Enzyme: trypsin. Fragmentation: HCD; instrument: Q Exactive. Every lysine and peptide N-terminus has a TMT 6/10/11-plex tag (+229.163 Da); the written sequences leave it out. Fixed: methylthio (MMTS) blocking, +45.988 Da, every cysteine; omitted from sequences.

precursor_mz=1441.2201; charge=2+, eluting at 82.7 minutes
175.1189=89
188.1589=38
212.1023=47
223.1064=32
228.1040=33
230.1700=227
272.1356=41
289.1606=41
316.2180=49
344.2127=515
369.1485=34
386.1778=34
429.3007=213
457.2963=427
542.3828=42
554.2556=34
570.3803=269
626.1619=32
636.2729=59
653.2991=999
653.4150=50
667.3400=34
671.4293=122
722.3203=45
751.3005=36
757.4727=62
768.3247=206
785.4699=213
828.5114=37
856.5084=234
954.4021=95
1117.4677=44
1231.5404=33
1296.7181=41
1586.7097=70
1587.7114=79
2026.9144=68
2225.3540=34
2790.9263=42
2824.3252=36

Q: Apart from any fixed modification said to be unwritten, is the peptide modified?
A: Yes, the peptide is modified: deamidation on N17.

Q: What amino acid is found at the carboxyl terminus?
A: Residue: arginine (R).

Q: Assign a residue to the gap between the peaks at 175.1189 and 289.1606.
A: Spacing 114.0417 -> asparagine (N), residue mass 114.0429.

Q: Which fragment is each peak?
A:
m/z 175.1189: y1
m/z 212.1023: int. PN
m/z 230.1700: tag ion
m/z 272.1356: y2-17
m/z 289.1606: y2
m/z 316.2180: a1
m/z 344.2127: b1
m/z 386.1778: y3-17
m/z 429.3007: a2
m/z 457.2963: b2
m/z 542.3828: a3
m/z 554.2556: int. PNLDN
m/z 570.3803: b3
m/z 636.2729: y5-17
m/z 653.2991: y5
m/z 653.4150: b4-18
m/z 667.3400: int. PNLDNI
m/z 671.4293: b4
m/z 751.3005: y6-17
m/z 757.4727: a5
m/z 768.3247: y6
m/z 785.4699: b5
m/z 828.5114: a6
m/z 856.5084: b6
m/z 954.4021: y7
m/z 1117.4677: y8
m/z 1586.7097: y12
m/z 1587.7114: y12 isotope

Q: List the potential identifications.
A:
#1 NIITNAPNLDNIELYWN[Deamidated]SYNNR	firm

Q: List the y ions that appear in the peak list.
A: y1, y2, y5, y6, y7, y8 and y12.

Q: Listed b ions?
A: b1, b2, b3, b4, b5 and b6.

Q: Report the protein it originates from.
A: Protein NDRG2 (NDRG2, A0A5F9CRD1), residues 288 to 309.

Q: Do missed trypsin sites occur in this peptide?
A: There are none.